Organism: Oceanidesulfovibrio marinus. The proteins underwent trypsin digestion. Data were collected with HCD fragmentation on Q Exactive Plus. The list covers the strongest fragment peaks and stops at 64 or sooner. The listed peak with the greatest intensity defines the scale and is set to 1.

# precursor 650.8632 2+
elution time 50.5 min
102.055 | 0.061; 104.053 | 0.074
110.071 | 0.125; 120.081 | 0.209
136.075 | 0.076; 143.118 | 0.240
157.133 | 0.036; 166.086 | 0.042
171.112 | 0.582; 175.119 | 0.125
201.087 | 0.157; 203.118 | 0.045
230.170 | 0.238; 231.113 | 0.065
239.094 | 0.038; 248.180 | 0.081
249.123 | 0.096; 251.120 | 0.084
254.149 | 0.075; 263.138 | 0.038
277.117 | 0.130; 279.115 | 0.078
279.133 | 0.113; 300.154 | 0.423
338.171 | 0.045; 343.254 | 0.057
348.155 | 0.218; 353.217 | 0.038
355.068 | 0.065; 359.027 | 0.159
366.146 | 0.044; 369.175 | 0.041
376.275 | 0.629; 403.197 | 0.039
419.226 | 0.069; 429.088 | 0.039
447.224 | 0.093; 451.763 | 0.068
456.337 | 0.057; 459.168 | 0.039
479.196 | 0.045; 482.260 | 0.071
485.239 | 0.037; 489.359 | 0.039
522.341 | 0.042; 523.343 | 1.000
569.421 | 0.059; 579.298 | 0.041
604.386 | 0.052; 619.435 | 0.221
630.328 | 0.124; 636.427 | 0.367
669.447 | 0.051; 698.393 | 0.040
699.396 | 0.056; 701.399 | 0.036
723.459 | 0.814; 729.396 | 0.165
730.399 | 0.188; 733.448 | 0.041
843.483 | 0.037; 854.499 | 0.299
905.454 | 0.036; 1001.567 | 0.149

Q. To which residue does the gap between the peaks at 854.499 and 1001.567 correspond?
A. The spacing comes out at 147.068. That corresponds to phenylalanine (F), residue mass 147.068.

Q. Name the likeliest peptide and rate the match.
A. VAEFMSLFK(tmt)
Match confidence: 99%

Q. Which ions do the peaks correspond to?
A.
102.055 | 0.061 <immonium E>; 104.053 | 0.074 <immonium M>
110.071 | 0.125 <unknown>; 120.081 | 0.209 <immonium F>
136.075 | 0.076 <unknown>; 143.118 | 0.240 <a2>
157.133 | 0.036 <unknown>; 166.086 | 0.042 <unknown>
171.112 | 0.582 <b2>; 175.119 | 0.125 <unknown>
201.087 | 0.157 <AE internal>; 203.118 | 0.045 <unknown>
230.170 | 0.238 <intact tag>; 231.113 | 0.065 <unknown>
239.094 | 0.038 <unknown>; 248.180 | 0.081 <unknown>
249.123 | 0.096 <EF-28 internal>; 251.120 | 0.084 <FM-28 internal>
254.149 | 0.075 <unknown>; 263.138 | 0.038 <unknown>
277.117 | 0.130 <EF internal>; 279.115 | 0.078 <FM internal>
279.133 | 0.113 <unknown>; 300.154 | 0.423 <b3>
338.171 | 0.045 <unknown>; 343.254 | 0.057 <unknown>
348.155 | 0.218 <AEF internal>; 353.217 | 0.038 <unknown>
355.068 | 0.065 <unknown>; 359.027 | 0.159 <unknown>
366.146 | 0.044 <FMS internal>; 369.175 | 0.041 <unknown>
376.275 | 0.629 <y1>; 403.197 | 0.039 <unknown>
419.226 | 0.069 <a4>; 429.088 | 0.039 <unknown>
447.224 | 0.093 <b4>; 451.763 | 0.068 <unknown>
456.337 | 0.057 <unknown>; 459.168 | 0.039 <unknown>
479.196 | 0.045 <AEFM internal>; 482.260 | 0.071 <unknown>
485.239 | 0.037 <unknown>; 489.359 | 0.039 <unknown>
522.341 | 0.042 <unknown>; 523.343 | 1.000 <y2>
569.421 | 0.059 <unknown>; 579.298 | 0.041 <unknown>
604.386 | 0.052 <unknown>; 619.435 | 0.221 <unknown>
630.328 | 0.124 <unknown>; 636.427 | 0.367 <y3>
669.447 | 0.051 <unknown>; 698.393 | 0.040 <unknown>
699.396 | 0.056 <unknown>; 701.399 | 0.036 <unknown>
723.459 | 0.814 <y4>; 729.396 | 0.165 <unknown>
730.399 | 0.188 <unknown>; 733.448 | 0.041 <unknown>
843.483 | 0.037 <unknown>; 854.499 | 0.299 <y5>
905.454 | 0.036 <unknown>; 1001.567 | 0.149 <y6>